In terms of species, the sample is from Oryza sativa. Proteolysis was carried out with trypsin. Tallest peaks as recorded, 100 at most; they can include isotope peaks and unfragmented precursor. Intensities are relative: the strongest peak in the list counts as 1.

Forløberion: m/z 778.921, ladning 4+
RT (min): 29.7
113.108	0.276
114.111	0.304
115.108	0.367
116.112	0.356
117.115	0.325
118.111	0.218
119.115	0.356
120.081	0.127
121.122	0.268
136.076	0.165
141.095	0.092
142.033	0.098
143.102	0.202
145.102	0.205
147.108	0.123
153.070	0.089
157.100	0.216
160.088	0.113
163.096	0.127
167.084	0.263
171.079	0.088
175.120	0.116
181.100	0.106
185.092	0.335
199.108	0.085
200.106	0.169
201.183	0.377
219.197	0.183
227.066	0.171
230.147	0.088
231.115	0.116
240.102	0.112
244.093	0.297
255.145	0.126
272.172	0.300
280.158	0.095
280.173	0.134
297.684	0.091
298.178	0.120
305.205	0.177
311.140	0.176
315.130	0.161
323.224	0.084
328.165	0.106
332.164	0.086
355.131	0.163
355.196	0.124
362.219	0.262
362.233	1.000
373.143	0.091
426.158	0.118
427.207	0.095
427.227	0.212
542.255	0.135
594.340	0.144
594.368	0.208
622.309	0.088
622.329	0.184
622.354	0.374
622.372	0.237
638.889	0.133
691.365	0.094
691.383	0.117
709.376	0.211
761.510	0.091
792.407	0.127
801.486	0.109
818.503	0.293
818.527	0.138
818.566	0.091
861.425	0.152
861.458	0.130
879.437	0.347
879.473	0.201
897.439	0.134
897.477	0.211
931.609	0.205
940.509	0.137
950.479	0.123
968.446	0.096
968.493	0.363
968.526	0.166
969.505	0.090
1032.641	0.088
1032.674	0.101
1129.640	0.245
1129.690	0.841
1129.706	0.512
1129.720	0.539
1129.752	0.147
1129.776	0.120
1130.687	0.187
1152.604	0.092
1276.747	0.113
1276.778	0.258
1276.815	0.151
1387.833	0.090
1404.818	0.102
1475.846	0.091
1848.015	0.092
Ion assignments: b1 at 362.23, y8 at 1129.71, b3 at 622.35, reporter at 115.11, b7 at 968.49, reporter at 116.11, reporter at 119.12, b6-H2O at 879.44, reporter at 117.12, reporter at 114.11, y2 at 272.17, y5 at 818.50, reporter at 113.11, reporter at 121.12, y9 at 1276.78, reporter at 118.11, b6 at 897.48, b4 at 709.38, a3 at 594.37, y6 at 931.61, imm Y at 136.08, int(DQA) at 315.13, a7 at 940.51, y9++ at 638.89, b5-H2O at 792.41, y2-NH3 at 255.15, b7-H2O at 950.48, int(PSI) at 298.18, y1 at 175.12, y5-NH3 at 801.49, int(QAQ) at 328.17, y10 at 1404.82, b4-H2O at 691.37, y14 at 1848.02, b9 at 1152.60, y4 at 761.51, y11 at 1475.85, b7 M+1 at 969.51, y7 at 1032.64
Likeliest peptide: (itraq8)-GPYSTSAPSIEDQAQFPTLGGK(itraq8)PR (99%)
Modified residues: an iTRAQ 8-plex tag on the N-terminus and an iTRAQ 8-plex tag on K22
Chemical formula: C124[13C]14H218N36[15N]2O43
Theoretical neutral mass: 3111.6450 Da
Explained intensity: 47%
Bond coverage: 17 of 23